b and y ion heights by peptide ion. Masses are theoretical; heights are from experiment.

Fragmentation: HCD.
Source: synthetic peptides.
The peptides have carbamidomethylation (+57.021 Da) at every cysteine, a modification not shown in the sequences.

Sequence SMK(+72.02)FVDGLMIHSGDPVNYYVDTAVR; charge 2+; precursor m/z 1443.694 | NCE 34
{175.119, 23} (y1)
{419.196, 54} (b3)
{446.272, 68} (y4)
{1296.658, 100} (y11)
{1555.739, 28} (y14)
{1692.798, 24} (y15)

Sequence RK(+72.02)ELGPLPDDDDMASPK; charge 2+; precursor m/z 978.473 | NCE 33
{147.113, 66} (y1)
{244.166, 100} (y2)
{331.198, 25} (y3)
{497.195, 29} (y9^2)
{533.275, 18} (y5)
{599.351, 19} (b4)
{866.509, 25} (b7)
{1078.589, 15} (b9)
{1090.436, 17} (y10)
{1193.616, 21} (b10)
{1423.670, 31} (b12)
{1625.748, 16} (b14)
{1712.780, 25} (b15)

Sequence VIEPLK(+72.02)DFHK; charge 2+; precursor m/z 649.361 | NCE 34
{147.113, 19} (y1)
{213.160, 71} (b2)
{284.172, 16} (y2)
{342.202, 8} (b3)
{373.695, 3} (y5^2)
{430.237, 5} (y6^2)
{431.240, 19} (y3)
{478.764, 40} (y7^2)
{543.285, 4} (y8^2)
{546.267, 22} (y4)
{746.383, 27} (y5)
{859.467, 17} (y6)
{956.520, 100} (y7)
{1085.563, 33} (y8)
{1198.647, 4} (y9)

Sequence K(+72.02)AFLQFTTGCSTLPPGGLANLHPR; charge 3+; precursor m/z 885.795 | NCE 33
{175.119, 24} (y1)
{272.160, 11} (b2)
{272.172, 8} (y2)
{419.229, 20} (b3)
{516.291, 19} (y10^2)
{532.313, 6} (b4)
{564.817, 82} (y11^2)
{660.372, 8} (b5)
{877.500, 8} (y8)
{934.522, 8} (y9)
{1031.574, 41} (y10)
{1128.627, 100} (y11)

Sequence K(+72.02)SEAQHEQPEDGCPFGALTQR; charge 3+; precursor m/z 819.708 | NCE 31
{175.119, 16} (y1)
{209.103, 2} (b3^2)
{288.155, 13} (b2)
{303.178, 6} (y2)
{396.722, 2} (y7^2)
{404.225, 10} (y3)
{417.198, 10} (b3)
{441.701, 3} (b7^2)
{445.248, 43} (y8^2)
{488.235, 8} (b4)
{517.309, 6} (y4)
{554.257, 3} (b9^2)
{588.346, 18} (y5)
{616.294, 5} (b5)
{645.368, 31} (y6)
{676.292, 5} (b11^2)
{704.802, 5} (b12^2)
{724.335, 7} (y13^2)
{753.353, 2} (b6)
{784.818, 2} (b13^2)
{792.436, 22} (y7)
{882.395, 13} (b7)
{889.489, 100} (y8)
{935.389, 1} (b16^2)
{1010.454, 33} (b8)
{1020.963, 6} (y18^2)
{1106.541, 4} (y10)
{1236.549, 2} (b10)
{1351.576, 5} (b11)
{1408.598, 1} (b12)

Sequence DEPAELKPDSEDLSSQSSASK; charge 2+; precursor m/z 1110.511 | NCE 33
{234.145, 12} (y2)
{245.077, 12} (b2)
{413.167, 16} (b4)
{479.246, 17} (y5)
{542.209, 30} (b5)
{655.293, 8} (b6)
{694.337, 11} (y7)
{781.369, 24} (y8)
{783.368, 18} (y15^2)
{783.388, 18} (b7)
{894.453, 11} (y9)
{988.476, 23} (y19^2)
{1225.554, 17} (y12)
{1437.634, 100} (y14)
{1565.729, 25} (y15)
{1678.813, 11} (y16)

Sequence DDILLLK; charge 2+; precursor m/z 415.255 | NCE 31
{147.113, 54} (y1)
{231.061, 29} (b2)
{243.686, 4} (y4^2)
{260.197, 59} (y2)
{300.228, 4} (y5^2)
{344.145, 23} (b3)
{373.281, 50} (y3)
{457.229, 6} (b4)
{486.365, 100} (y4)
{570.313, 1} (b5)
{599.449, 49} (y5)
{683.397, 7} (b6)
{714.476, 12} (y6)

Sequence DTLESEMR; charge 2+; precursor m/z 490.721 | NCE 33
{175.119, 33} (y1)
{217.082, 32} (b2)
{306.159, 30} (y2)
{330.166, 4} (b3)
{433.208, 3} (y7^2)
{435.202, 9} (y3)
{459.209, 3} (b4)
{522.234, 77} (y4)
{651.277, 100} (y5)
{764.361, 72} (y6)

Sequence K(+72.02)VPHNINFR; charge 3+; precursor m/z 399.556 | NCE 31
{175.119, 89} (y1)
{267.655, 18} (b4^2)
{300.192, 27} (b2)
{322.187, 15} (y2)
{324.677, 27} (b5^2)
{332.182, 8} (y5^2)
{381.219, 92} (b6^2)
{397.245, 2} (b3)
{400.712, 76} (y6^2)
{436.230, 43} (y3)
{438.240, 2} (b7^2)
{449.238, 100} (y7^2)
{498.772, 17} (y8^2)
{534.303, 11} (b4)
{549.314, 42} (y4)
{648.346, 1} (b5)
{663.357, 98} (y5)
{761.430, 1} (b6)
{800.416, 12} (y6)
{875.473, 1} (b7)

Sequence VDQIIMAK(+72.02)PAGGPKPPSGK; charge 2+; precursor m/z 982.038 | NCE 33
{147.113, 6} (y1)
{215.103, 6} (b2)
{343.161, 73} (b3)
{388.219, 9} (y4)
{456.245, 35} (b4)
{485.272, 66} (y5)
{569.329, 13} (b5)
{700.370, 10} (b6)
{767.441, 10} (y8)
{824.462, 9} (y9)
{992.552, 100} (y11)
{1192.668, 27} (y12)
{1263.706, 34} (y13)
{1394.746, 48} (y14)
{1507.830, 21} (y15)